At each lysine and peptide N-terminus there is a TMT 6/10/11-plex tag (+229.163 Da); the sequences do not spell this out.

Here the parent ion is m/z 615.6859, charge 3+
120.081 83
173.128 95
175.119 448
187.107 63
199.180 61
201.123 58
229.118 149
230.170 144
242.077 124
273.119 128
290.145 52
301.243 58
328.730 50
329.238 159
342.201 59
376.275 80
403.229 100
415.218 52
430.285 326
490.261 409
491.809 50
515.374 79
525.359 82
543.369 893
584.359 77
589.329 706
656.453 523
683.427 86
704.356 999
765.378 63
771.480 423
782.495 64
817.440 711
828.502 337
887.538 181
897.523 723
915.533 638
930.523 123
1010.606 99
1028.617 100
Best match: VTLLDGSLLDVSIDR
Estimated probability: 99%
Mods: only the fixed ones | Precursor mass error: -5.4 ppm | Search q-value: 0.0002 | Neutral mass: 1844.036 Da
Annotated peaks:
m/z 175.119: y1
m/z 290.145: y2
m/z 403.229: y3
m/z 490.261: y4
m/z 589.329: y5
m/z 704.356: y6
m/z 817.440: y7
m/z 930.523: y8
m/z 329.238: b1
m/z 430.285: b2
m/z 543.369: b3
m/z 656.453: b4
m/z 771.480: b5
m/z 828.502: b6
m/z 915.533: b7
m/z 1028.617: b8
m/z 273.119: y2-NH3
m/z 525.359: b3-H2O
m/z 897.523: b7-H2O
m/z 1010.606: b8-H2O
m/z 301.243: a1
m/z 515.374: a3
m/z 887.538: a7
m/z 173.128: SL-CO internal
m/z 187.107: VS internal
m/z 201.123: SL internal
m/z 229.118: LD internal
m/z 342.201: LLD internal
m/z 415.218: LDVS internal
m/z 230.170: whole tag

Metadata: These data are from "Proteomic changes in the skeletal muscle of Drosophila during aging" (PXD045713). The sample material stems from Drosophila melanogaster. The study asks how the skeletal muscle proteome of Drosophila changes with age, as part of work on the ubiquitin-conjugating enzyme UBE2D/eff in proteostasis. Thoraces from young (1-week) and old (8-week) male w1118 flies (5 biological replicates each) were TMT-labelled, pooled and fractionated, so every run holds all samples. Sample details: run type: fraction series; strain: w1118; material: thorax (skeletal muscle), male; mixed conditions: age 1 week and 8 weeks; fraction: 1. Protease used: trypsin. Data were collected with HCD fragmentation on Orbitrap Fusion.